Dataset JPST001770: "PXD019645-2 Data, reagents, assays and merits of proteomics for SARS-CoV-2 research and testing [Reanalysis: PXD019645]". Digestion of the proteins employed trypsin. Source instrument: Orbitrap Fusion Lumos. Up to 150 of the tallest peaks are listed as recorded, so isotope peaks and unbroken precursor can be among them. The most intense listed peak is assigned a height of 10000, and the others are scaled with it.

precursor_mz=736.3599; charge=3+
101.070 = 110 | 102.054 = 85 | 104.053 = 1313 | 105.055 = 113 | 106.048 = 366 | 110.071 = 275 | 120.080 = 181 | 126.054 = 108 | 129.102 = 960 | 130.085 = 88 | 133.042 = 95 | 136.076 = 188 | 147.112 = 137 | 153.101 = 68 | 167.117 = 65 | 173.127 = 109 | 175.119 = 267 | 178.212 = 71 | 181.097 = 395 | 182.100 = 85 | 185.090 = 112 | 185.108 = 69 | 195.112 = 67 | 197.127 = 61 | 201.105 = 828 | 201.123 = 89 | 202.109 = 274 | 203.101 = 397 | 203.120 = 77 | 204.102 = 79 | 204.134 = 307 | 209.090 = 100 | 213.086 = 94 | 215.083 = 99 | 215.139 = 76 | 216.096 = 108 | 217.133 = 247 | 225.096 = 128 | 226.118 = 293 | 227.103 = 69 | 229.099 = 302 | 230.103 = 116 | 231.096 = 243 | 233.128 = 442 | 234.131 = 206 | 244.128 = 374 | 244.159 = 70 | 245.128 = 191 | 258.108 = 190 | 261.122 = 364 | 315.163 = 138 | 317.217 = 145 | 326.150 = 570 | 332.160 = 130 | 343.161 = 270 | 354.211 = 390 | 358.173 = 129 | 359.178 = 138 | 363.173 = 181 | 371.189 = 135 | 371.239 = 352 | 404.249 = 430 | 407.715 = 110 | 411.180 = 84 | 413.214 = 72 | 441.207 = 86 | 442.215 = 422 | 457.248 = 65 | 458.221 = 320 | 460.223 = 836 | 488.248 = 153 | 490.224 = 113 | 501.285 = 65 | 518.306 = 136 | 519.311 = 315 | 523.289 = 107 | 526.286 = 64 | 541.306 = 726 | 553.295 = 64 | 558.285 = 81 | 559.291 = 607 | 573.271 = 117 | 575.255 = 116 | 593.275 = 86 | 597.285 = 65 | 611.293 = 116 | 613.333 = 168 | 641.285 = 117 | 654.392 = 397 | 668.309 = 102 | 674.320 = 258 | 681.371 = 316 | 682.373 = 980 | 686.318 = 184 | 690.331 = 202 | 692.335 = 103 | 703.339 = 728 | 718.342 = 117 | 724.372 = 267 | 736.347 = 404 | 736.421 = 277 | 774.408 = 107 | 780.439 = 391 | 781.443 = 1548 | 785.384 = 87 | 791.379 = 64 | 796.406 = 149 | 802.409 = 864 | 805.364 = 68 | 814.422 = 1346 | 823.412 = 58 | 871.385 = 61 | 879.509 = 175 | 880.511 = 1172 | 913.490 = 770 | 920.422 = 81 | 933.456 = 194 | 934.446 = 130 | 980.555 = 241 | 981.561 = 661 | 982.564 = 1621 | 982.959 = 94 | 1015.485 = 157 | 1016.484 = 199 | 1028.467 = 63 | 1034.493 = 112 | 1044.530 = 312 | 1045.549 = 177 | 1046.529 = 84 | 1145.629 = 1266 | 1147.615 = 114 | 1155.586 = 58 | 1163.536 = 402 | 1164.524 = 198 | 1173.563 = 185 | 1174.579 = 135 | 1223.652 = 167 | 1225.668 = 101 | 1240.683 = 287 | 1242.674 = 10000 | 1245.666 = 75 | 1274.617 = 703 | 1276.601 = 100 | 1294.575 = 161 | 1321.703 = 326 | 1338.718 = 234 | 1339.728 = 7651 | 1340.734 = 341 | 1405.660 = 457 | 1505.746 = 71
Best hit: KDPFSQVMTEMVC[Carbamidomethyl]LHSLGK [99%]
Modifications: carbamidomethylation on C13
Calculated monoisotopic mass: 2206.0585 Da
Mass error: -0.3 ppm
Intensity explained: 26%
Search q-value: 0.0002
Matched peaks: imm(Q) at 101.070, imm(E) at 102.054, imm(M) at 104.053, imm(M) 13C at 105.055, imm(H) at 110.071, imm(F) at 120.080, y_1-H2O+ at 129.102, y_1-NH3+ at 130.085, imm(C(cam)) at 133.042, y_1+ at 147.112, y_2+ at 204.134, b_2-H2O+ at 226.118, b_2-NH3+ at 227.103, b_2+ at 244.128, internal SQV at 315.163, y_3+ at 317.217, internal PFS at 332.160, y_4+ at 404.249, y_7++ at 407.715, internal C[Carbamidomethyl]LH at 411.180, y_8++ at 457.248, b_8-H2O++ at 458.221, internal QVMT at 460.223, b_4+ at 488.248, y_5+ at 541.306, b_10-H2O++ at 573.271, y_6+ at 654.392, b_6-NH3+ at 686.318, b_6+ at 703.339, a_7+ at 774.408, b_7-NH3+ at 785.384, y_7-H2O+ at 796.406, b_7+ at 802.409, y_7+ at 814.422, y_8+ at 913.490, b_8+ at 933.456, b_9-H2O+ at 1016.484, b_9+ at 1034.493, y_9+ at 1044.530, b_10+ at 1163.536, y_10+ at 1173.563, y_11+ at 1274.617, b_11+ at 1294.575, y_12+ at 1405.660